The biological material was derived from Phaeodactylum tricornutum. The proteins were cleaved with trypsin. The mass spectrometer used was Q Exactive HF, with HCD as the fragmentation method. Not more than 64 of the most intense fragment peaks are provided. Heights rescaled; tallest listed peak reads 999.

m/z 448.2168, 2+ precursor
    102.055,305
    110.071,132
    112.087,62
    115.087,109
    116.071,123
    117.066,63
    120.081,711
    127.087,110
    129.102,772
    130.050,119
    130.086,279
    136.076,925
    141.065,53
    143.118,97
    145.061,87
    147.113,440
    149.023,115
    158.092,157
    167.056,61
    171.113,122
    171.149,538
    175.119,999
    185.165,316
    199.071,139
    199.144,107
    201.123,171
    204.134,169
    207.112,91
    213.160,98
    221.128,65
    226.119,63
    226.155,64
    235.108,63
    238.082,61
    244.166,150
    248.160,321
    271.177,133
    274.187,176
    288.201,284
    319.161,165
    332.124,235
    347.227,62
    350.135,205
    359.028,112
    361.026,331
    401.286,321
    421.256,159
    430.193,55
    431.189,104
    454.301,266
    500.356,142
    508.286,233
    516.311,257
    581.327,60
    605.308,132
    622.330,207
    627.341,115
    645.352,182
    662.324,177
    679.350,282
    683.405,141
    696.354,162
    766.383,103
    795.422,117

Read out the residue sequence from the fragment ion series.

Precursor at m/z 448.2168 and 2+, hence neutral mass 894.419 Da.

y ions, from the C-terminus, starting at water plus a proton (19.018):
y1 175.119: +156.101 = R
y2 274.187: +99.068 = V
y3 421.256: +147.069 = F
y4 508.286: +87.030 = S
y5 622.330: +114.044 = N
y6 679.350: +57.020 = G
y7 766.383: +87.033 = S
MH+ - last y ion: 129.04 = a gap consistent with E

Partial sequence: <gap 129.04>SGNSFVR.

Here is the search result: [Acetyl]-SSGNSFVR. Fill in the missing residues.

129.04 Da is [Acetyl]-S, whose residues add up to 129.043.
Its calculated mass is 894.420 Da, and the precursor gives 894.419.

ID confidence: 99%
Fragment matches: 102.055 [a1], 112.087 [imm(R-NH3)], 120.081 [imm(F)], 130.050 [b1], 158.092 [y1-NH3], 175.119 [y1], 199.071 [b2-H2O], 274.187 [y2], 421.256 [y3], 508.286 [y4], 605.308 [y5-NH3], 622.330 [y5], 662.324 [y6-NH3], 679.350 [y6], 766.383 [y7]